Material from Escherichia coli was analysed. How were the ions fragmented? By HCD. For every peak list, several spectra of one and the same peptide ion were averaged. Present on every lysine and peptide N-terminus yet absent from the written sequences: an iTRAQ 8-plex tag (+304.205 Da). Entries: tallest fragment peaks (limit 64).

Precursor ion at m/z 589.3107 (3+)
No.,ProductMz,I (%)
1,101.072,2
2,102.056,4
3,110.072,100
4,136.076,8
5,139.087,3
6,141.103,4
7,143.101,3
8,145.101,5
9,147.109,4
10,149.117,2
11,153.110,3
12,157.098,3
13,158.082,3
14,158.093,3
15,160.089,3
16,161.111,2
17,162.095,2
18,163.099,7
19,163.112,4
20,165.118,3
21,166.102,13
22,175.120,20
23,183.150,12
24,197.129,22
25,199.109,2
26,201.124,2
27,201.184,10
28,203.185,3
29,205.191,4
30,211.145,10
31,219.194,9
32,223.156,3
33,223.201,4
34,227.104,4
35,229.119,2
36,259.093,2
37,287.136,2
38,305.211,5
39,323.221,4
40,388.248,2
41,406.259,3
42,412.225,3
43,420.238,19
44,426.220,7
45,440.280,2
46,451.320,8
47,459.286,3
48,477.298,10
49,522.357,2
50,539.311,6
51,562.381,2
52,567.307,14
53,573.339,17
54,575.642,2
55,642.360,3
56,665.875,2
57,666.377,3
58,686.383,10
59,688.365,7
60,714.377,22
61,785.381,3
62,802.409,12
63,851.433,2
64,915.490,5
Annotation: 175.12 = y1 +R, 573.34 = y5, 688.37 = y6 +N[+0.9840], 802.41 = y7 +N, 915.49 = y8 +I, 420.24 = b1 +D, 567.31 = b2 +F, 714.38 = b3 +F, 851.43 = b4 +H, 426.22 = b4(2+), 158.09 = y1-NH3, 287.14 = y2-NH3, 785.38 = y7-NH3, 539.31 = a2, 686.38 = a3, 201.12 = int(VE-CO), 229.12 = int(VE), 102.06 = Imm-E, 110.07 = Imm-H, 305.21 = tag ion
Proposed sequence: DFFHINN[+0.9840]GLVER - 0.99
Modified residues: deamidation on N7; Explained intensity: 56%